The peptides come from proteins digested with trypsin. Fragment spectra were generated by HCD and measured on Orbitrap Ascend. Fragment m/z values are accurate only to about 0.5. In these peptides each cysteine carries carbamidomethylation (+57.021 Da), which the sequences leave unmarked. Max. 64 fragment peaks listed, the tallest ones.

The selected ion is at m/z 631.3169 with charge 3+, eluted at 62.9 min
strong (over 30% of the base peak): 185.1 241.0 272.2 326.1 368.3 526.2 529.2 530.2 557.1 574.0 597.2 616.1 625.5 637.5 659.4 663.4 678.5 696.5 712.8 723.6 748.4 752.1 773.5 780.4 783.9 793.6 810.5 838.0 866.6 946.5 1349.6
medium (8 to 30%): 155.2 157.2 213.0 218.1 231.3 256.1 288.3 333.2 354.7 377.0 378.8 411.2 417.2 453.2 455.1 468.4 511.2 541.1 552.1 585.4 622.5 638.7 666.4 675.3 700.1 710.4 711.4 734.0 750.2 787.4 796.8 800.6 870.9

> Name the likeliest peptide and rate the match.
CGDLEEELK[+8.0142]NVTNNLK[+8.0142]
Confidence in the match: 99%

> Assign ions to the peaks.
155.2 y1+; 218.1 b2+; 288.3 b5++; 333.2 b3+; 417.2 b7++; 530.2 y9++; 597.2 y5+; 625.5 parent-H2O+++; 659.4 y11++; 696.5 y6+; 723.6 y12++; 780.4 y13++; 810.5 y7+; 838.0 y14++; 866.6 y15++; 946.5 y8+ or b8+

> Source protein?
Tropomyosin alpha-4 chain (TPM4, P67936), residues 154 to 169.

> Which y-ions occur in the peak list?
y1, y5, y6, y7, y9, y11, y12, y13, y14 and y15.

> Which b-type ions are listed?
b2, b3, b5 and b7.